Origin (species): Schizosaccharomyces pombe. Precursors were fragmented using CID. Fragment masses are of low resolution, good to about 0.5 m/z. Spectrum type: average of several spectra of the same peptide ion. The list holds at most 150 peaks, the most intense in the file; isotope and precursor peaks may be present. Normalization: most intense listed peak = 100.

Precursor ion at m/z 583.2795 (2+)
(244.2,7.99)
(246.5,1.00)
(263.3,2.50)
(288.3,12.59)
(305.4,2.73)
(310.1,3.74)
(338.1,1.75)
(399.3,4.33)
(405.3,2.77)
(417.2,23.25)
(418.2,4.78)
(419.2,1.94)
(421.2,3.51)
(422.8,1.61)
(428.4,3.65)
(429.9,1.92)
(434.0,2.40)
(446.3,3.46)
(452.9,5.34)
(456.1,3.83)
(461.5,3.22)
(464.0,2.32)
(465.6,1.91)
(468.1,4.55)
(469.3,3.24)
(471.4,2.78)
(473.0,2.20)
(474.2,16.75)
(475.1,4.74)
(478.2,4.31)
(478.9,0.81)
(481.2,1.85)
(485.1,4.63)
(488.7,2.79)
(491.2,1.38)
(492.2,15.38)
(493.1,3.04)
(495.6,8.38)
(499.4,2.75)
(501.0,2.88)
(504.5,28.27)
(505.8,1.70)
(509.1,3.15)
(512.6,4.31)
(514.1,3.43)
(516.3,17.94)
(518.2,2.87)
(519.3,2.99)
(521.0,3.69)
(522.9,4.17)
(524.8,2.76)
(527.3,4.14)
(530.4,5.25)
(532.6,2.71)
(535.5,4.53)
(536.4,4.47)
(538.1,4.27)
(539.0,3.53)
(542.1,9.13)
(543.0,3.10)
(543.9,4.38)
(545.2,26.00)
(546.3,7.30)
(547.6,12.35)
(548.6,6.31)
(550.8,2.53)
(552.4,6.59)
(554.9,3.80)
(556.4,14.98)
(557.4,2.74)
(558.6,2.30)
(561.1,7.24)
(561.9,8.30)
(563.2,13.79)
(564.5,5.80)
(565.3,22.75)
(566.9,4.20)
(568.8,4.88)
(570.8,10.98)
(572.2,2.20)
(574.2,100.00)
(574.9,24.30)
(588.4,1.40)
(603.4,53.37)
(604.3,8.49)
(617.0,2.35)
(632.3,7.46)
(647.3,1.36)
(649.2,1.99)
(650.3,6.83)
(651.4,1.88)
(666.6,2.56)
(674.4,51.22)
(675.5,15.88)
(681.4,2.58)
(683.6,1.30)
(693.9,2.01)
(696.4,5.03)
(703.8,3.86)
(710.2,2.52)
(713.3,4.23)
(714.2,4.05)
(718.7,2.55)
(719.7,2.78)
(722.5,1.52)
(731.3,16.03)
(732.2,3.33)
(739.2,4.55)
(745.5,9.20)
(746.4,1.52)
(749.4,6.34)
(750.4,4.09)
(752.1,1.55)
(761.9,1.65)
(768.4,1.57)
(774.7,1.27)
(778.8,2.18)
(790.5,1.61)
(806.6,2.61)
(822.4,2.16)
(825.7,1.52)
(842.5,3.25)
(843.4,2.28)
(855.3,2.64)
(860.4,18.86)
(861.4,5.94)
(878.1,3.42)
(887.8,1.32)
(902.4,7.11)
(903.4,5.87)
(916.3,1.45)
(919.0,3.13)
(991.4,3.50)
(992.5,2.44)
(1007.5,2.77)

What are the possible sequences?
1. GTM(+15.99)DAASVELR (0.99)

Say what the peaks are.
288.3	y2
417.2	y3
516.3	y4
603.4	y5
674.4	y6
745.5	y7
1007.5	y9
504.5	y9 2+
421.2	b4
492.2	b5
563.2	b6
650.3	b7
749.4	b8
991.4	b10
399.3	y3-H2O
842.5	y8-H2O
474.2	b5-H2O
545.2	b6-H2O
731.3	b8-H2O
860.4	y8 or b9-H2O
574.2	prec-H2O 2+
418.2	y3 13C
475.1	b5-H2O 13C
493.1	b5 13C
546.3	b6-H2O 13C
604.3	y5 13C
651.4	b7 13C
675.5	y6 13C
732.2	b8-H2O 13C
746.4	y7 13C
992.5	b10 13C

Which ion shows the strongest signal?
The annotation at m/z 574.2 is prec-H2O 2+, which stands for the whole peptide after loss of water.

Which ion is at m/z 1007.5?
mz=1007.5; ion=y9; description=the last 9 residues (MDAASVELR), charge 1+

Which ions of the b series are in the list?
b4, b5, b6, b7, b8 and b10.